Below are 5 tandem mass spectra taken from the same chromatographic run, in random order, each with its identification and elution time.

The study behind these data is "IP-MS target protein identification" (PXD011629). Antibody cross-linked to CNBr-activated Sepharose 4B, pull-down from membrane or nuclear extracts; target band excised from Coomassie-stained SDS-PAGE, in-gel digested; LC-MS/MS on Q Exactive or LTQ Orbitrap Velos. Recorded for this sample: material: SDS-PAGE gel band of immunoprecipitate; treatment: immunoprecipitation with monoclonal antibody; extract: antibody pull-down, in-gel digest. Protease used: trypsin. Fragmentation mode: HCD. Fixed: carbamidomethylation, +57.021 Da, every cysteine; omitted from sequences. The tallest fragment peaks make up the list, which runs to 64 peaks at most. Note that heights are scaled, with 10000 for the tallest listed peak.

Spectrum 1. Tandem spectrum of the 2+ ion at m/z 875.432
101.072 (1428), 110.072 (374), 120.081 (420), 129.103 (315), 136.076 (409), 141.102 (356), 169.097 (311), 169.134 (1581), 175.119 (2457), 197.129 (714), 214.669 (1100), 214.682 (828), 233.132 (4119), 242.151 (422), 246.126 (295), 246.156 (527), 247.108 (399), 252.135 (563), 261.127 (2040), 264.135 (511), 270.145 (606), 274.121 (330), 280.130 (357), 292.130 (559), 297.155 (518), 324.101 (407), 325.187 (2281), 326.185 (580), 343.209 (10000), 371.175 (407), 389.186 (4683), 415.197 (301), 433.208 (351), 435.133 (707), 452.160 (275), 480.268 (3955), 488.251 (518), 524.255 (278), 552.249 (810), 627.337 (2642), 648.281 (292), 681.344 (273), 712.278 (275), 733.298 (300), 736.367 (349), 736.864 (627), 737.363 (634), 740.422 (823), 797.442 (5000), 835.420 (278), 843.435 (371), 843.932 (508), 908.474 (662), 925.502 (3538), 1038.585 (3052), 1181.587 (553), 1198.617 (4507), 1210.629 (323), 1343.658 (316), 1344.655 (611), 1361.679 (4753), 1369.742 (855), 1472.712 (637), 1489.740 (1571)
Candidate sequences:
- M(+15.99)LQYCLQGLFHPAR 99%
Peaks accounted for:
y3 343.209
y7 797.442
y11 1361.679
b3 389.186
y10 1198.617
a2 233.132
y4 480.268
y8 925.502
y9 1038.585
y5 627.337
y1 175.119
b3-CH4SO 325.187
b2 261.127
y12 1489.740
imm Q 101.072
y6 740.422
b4 552.249
b2-CH4SO 197.129
y8-NH3 908.474
y12-NH3 1472.712
y12-NH3²⁺ iso1 737.363
y12-NH3²⁺ 736.864
y11-NH3 1344.655
y3-NH3 326.185
int(QY) 292.130
y10-NH3 1181.587
y2 246.156
b4-CH4SO 488.251
int(QY-CO) 264.135
prec-CH4SO²⁺ iso1 843.932
int(LQ) 242.151
imm F 120.081
imm Y 136.076
b3-H2O 371.175
int(YC) 324.101
imm H 110.072
prec-CH4SO²⁺ 843.435
int(PA-CO) 141.102
int(CL) 274.121
b11-CH4SO 1343.658
int(PA) 169.097
int(CL-CO) 246.126
b5-CH4SO 648.281
a4 524.255
b5 712.278
int(QYC) 452.160
y11²⁺ 681.344
Retention time: 49.4 min

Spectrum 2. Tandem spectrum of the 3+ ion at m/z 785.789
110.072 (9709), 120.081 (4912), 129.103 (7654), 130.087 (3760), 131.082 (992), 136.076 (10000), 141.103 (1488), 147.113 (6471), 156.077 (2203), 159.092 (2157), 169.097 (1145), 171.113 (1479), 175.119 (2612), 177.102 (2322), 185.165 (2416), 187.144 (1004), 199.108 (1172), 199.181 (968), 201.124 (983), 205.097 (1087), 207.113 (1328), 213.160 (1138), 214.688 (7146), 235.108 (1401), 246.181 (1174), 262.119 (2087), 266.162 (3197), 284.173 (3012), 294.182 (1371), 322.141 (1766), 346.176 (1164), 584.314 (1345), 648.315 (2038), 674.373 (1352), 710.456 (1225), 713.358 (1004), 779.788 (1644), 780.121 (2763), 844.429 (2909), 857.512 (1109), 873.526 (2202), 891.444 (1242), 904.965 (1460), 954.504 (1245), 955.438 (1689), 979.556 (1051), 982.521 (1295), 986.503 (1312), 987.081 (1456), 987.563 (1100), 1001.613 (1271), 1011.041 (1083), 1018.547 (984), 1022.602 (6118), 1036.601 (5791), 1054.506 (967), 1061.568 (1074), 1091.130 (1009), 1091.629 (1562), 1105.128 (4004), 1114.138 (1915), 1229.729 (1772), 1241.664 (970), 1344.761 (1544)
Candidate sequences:
- VIDRILYKLDDLVRPYVHK 99%
Peaks accounted for:
imm Y 136.076
imm H 110.072
y1-H2O 129.103
y1 147.113
b17²⁺ 1036.601
b18²⁺ 1105.128
y1-NH3 130.087
y2-H2O 266.162
y2 284.173
prec-NH3³⁺ 780.121
a2 185.165
b7 873.526
b10 1229.729
prec-H2O³⁺ 779.788
b11 1344.761
b8 1001.613
b6 710.456
b2 213.160
y10 1241.664
Retention time: 52.9 min

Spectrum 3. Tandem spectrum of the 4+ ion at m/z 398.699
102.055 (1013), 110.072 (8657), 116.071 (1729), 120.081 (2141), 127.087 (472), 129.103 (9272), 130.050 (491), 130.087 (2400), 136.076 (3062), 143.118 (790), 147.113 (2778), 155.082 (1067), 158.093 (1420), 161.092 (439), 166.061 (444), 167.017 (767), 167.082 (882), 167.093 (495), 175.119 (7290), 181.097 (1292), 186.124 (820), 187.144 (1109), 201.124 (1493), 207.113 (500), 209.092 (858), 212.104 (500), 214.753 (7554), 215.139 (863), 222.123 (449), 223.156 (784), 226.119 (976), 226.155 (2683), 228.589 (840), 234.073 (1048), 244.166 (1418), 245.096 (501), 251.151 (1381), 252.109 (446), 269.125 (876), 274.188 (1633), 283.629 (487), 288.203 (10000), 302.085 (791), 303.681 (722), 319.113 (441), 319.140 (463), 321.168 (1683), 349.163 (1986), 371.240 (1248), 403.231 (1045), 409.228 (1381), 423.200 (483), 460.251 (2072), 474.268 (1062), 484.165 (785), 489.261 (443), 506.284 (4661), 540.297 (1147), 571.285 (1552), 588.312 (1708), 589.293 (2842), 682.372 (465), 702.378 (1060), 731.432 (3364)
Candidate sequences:
- NKQDEM(+15.99)KLEGDLR 99%
Peaks accounted for:
y2 288.203
y1 175.119
y5 589.293
y4 460.251
y5-H2O 571.285
y1-NH3 158.093
y6 702.378
y3 403.231
imm E 102.055
b2-NH3 226.119
y8²⁺ 489.261
Retention time: 26.6 min

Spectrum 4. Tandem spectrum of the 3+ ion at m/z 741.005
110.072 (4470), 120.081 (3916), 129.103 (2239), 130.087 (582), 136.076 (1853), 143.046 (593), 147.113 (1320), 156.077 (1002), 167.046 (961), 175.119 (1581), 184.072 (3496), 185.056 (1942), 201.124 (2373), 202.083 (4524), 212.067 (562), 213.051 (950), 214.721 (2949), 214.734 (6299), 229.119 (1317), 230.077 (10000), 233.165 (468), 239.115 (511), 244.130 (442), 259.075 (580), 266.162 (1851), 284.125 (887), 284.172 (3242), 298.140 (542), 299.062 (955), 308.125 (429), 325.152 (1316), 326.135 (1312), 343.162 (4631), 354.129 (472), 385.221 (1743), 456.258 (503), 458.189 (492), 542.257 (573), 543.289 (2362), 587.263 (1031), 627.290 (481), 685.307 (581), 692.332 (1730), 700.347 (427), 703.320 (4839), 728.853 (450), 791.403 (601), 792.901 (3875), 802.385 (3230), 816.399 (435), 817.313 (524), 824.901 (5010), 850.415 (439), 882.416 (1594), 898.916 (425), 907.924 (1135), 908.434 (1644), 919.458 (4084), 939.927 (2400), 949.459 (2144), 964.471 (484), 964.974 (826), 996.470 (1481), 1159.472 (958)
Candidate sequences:
- NDLDDPERGM(+15.99)IFVCSATHK 99%
Peaks accounted for:
b2 230.077
y14²⁺ 824.901
y6 703.320
b3 343.162
a2 202.083
imm H 110.072
imm F 120.081
y14-CH4SO²⁺ 792.901
y2 284.172
y7 802.385
y16²⁺ 939.927
int(DL-CO) 201.124
y5 543.289
y1-H2O 129.103
y8 949.459
y2-H2O 266.162
y3 385.221
y15²⁺ 882.416
y17²⁺ 996.470
y1 147.113
int(DL) 229.119
b3-H2O 325.152
b3-NH3 326.135
y16-CH4SO²⁺ 907.924
int(PERGM(+15.99)) 587.263
b10 1159.472
b2-NH3 213.051
y17-CH4SO²⁺ iso1 964.974
y1-NH3 130.087
y6-H2O 685.307
b2-H2O 212.067
int(TH) 239.115
y4 456.258
b4 458.189
y17-CH4SO²⁺ 964.471
y15-CH4SO²⁺ 850.415
int(PERGM(+15.99)I) 700.347
Retention time: 36.5 min

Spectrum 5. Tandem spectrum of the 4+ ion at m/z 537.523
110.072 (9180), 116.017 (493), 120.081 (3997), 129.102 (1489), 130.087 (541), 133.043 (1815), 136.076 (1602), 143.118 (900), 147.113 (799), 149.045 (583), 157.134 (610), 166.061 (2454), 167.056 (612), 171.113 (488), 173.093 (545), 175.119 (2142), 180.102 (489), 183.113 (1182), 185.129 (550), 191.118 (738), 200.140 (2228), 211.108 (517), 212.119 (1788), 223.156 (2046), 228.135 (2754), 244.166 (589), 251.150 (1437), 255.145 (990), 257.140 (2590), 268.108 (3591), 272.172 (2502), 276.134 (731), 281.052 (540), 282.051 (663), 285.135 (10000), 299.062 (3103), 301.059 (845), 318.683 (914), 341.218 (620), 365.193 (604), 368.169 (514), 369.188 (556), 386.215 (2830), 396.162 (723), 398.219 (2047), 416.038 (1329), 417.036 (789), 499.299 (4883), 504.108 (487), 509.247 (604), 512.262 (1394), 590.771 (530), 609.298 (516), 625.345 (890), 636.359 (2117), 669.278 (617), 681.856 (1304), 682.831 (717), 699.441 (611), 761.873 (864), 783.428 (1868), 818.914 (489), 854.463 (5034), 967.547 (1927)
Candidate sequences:
- FHINLCSGNHIAFHLNPR 99%
Peaks accounted for:
b2 285.135
imm H 110.072
y7 854.463
y4 499.299
imm F 120.081
y3 386.215
int(IN) 228.135
a2 257.140
y2 272.172
int(IN-CO) 200.140
y1 175.119
y5 636.359
b3 398.219
int(HI-CO) 223.156
y8 967.547
y6 783.428
imm C(cam) 133.043
int(HI) 251.150
b4 512.262
y12²⁺ 681.856
y2-NH3 255.145
y5²⁺ 318.683
b5 625.345
y13²⁺ 761.873
int(SGNH) 396.162
b12²⁺ 682.831
int(INL) 341.218
int(IA-CO) 157.134
int(HIN) 365.193
y3-NH3 369.188
int(IA) 185.129
b10²⁺ 590.771
Retention time: 44.2 min